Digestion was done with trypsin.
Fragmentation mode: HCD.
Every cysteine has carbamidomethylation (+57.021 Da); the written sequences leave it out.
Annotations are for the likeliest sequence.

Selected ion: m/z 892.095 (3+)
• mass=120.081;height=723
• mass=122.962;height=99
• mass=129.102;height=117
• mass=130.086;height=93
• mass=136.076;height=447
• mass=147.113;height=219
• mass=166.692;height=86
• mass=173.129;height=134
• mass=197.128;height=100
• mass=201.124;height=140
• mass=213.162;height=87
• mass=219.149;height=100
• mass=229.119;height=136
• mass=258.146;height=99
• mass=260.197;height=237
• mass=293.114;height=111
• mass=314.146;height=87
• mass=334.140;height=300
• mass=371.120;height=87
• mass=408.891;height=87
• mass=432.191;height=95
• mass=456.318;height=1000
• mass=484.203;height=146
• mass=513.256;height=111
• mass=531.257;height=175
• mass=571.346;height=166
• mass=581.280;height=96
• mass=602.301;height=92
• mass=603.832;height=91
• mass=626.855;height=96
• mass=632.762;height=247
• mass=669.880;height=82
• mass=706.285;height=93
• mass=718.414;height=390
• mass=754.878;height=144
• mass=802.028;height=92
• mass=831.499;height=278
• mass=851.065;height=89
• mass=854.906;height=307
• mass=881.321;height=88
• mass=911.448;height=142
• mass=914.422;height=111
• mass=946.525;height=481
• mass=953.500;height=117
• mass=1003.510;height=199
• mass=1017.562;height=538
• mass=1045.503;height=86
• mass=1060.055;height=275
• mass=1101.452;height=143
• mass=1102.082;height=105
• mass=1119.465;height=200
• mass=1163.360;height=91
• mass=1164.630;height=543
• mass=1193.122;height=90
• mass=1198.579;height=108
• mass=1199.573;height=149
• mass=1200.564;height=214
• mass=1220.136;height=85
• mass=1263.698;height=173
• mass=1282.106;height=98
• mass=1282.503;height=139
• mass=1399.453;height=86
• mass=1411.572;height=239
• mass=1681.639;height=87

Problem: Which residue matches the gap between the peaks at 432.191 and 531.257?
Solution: The residue matching the gap of 99.066 is valine (V), residue mass 99.068.

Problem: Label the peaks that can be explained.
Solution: 456.318 -> y4, 120.081 -> Imm-F, 1164.630 -> y10, 1017.562 -> y9, 946.525 -> y8, 136.076 -> Imm-Y, 718.414 -> y6, 334.140 -> int(FAD), 831.499 -> y7, 1411.572 -> b13, 260.197 -> y2, 147.113 -> y1, 1119.465 -> b11, 531.257 -> b5, 1263.698 -> y11, 571.346 -> y5, 1101.452 -> b11-H2O, 201.124 -> int(EV-CO), 229.119 -> int(EV), 129.102 -> y1-H2O, 293.114 -> int(YE), 197.128 -> int(PV), 432.191 -> b4, 130.086 -> y1-NH3, 602.301 -> b6, 213.162 -> int(VI)

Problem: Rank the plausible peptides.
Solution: (+43.01)-TVGMVAGDEESYEVFADLFDPVIK [99%]